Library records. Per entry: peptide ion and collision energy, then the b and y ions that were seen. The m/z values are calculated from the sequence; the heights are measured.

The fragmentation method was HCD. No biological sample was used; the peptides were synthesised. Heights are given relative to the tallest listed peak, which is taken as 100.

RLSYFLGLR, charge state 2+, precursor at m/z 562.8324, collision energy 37
peak 175.119 / 100 (y1)
peak 270.192 / 3 (b2)
peak 288.203 / 3 (y2)
peak 345.224 / 7 (y3)
peak 458.309 / 7 (y4)
peak 520.288 / 17 (b4)
peak 605.377 / 14 (y5)
peak 667.356 / 38 (b5)
peak 768.440 / 10 (y6)
peak 780.440 / 17 (b6)
peak 837.462 / 55 (b7)
peak 855.472 / 52 (y7)
peak 950.546 / 14 (b8)
peak 968.556 / 38 (y8)

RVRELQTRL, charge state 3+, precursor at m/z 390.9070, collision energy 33
peak 132.102 / 10 (y1)
peak 206.643 / 30 (b3 2+)
peak 256.177 / 20 (b2)
peak 271.164 / 30 (b4 2+)
peak 327.706 / 10 (b5 2+)
peak 389.251 / 60 (y3)
peak 391.735 / 30 (b6 2+)
peak 442.259 / 40 (b7 2+)
peak 458.272 / 10 (y7 2+)
peak 507.806 / 40 (y8 2+)
peak 517.309 / 100 (y4)
peak 630.393 / 30 (y5)
peak 759.436 / 20 (y6)

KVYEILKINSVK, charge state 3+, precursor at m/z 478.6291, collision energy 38
peak 147.113 / 70 (y1)
peak 228.171 / 15 (b2)
peak 246.181 / 18 (y2)
peak 333.213 / 24 (y3)
peak 344.721 / 9 (y6 2+)
peak 391.234 / 9 (b3)
peak 401.263 / 9 (y7 2+)
peak 447.256 / 61 (y4)
peak 457.805 / 6 (y8 2+)
peak 520.277 / 24 (b4)
peak 522.327 / 9 (y9 2+)
peak 560.340 / 100 (y5)
peak 603.858 / 15 (y10 2+)
peak 633.361 / 30 (b5)
peak 653.392 / 9 (y11 2+)
peak 688.435 / 88 (y6)
peak 746.445 / 21 (b6)
peak 801.519 / 58 (y7)
peak 914.603 / 33 (y8)
peak 1043.646 / 27 (y9)
peak 1206.709 / 6 (y10)

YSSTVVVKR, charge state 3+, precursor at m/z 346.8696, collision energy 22
peak 175.119 / 4 (y1)
peak 201.645 / 1 (y3 2+)
peak 251.103 / 8 (b2)
peak 251.179 / 4 (y4 2+)
peak 300.713 / 9 (y5 2+)
peak 303.214 / 5 (y2)
peak 351.237 / 17 (y6 2+)
peak 394.753 / 53 (y7 2+)
peak 402.282 / 14 (y3)
peak 438.269 / 100 (y8 2+)
peak 501.351 / 18 (y4)
peak 600.419 / 8 (y5)
peak 701.467 / 4 (y6)